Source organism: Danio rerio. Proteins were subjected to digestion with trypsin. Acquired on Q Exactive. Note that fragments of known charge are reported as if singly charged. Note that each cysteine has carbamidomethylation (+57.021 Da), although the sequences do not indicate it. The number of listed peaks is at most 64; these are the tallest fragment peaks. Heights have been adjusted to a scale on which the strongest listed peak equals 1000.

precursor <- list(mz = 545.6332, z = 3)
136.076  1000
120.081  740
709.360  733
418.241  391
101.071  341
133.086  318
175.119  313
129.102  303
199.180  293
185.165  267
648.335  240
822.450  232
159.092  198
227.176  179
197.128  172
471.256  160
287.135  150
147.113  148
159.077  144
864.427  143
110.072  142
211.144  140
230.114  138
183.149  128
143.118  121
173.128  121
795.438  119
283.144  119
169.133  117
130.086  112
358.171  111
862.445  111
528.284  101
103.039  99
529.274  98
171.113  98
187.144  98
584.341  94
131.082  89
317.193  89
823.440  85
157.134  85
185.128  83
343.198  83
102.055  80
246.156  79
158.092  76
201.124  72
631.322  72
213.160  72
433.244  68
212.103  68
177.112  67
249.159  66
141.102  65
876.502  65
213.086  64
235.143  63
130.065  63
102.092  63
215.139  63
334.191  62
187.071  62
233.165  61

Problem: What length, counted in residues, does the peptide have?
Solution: Its length is 15 residues.

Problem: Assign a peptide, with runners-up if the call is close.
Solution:
- TGQALLTQLYQTAAR [near certain]

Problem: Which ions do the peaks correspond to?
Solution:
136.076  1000 Imm-Y
120.081  740 unassigned
709.360  733 y6+
418.241  391 y4+
101.071  341 Imm-Q
133.086  318 unassigned
175.119  313 y1+
129.102  303 unassigned
199.180  293 unassigned
185.165  267 unassigned
648.335  240 unassigned
822.450  232 y7+
159.092  198 unassigned
227.176  179 unassigned
197.128  172 unassigned
471.256  160 b5+
287.135  150 b3+
147.113  148 unassigned
159.077  144 b2+
864.427  143 unassigned
110.072  142 unassigned
211.144  140 unassigned
230.114  138 unassigned
183.149  128 unassigned
143.118  121 unassigned
173.128  121 unassigned
795.438  119 b8-H2O+
283.144  119 unassigned
169.133  117 unassigned
130.086  112 unassigned
358.171  111 b4+
862.445  111 unassigned
528.284  101 y5-H2O+
103.039  99 unassigned
529.274  98 y5-NH3+
171.113  98 unassigned
187.144  98 unassigned
584.341  94 b6+
131.082  89 a2+
317.193  89 y3+
823.440  85 unassigned
157.134  85 unassigned
185.128  83 unassigned
343.198  83 int(LTQ)
102.055  80 unassigned
246.156  79 y2+
158.092  76 y1-NH3+
201.124  72 unassigned
631.322  72 unassigned
213.160  72 unassigned
433.244  68 unassigned
212.103  68 unassigned
177.112  67 unassigned
249.159  66 unassigned
141.102  65 unassigned
876.502  65 unassigned
213.086  64 unassigned
235.143  63 unassigned
130.065  63 unassigned
102.092  63 unassigned
215.139  63 unassigned
334.191  62 unassigned
187.071  62 unassigned
233.165  61 unassigned

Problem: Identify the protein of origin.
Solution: ELAV-like protein (elavl3, A0A8M3AYA7), residues 210 to 224.

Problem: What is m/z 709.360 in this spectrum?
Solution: m/z 709.360 = y6+; the last 6 residues (YQTAAR), charge 1+.

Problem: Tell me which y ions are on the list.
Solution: y1, y2, y3, y4, y6 and y7.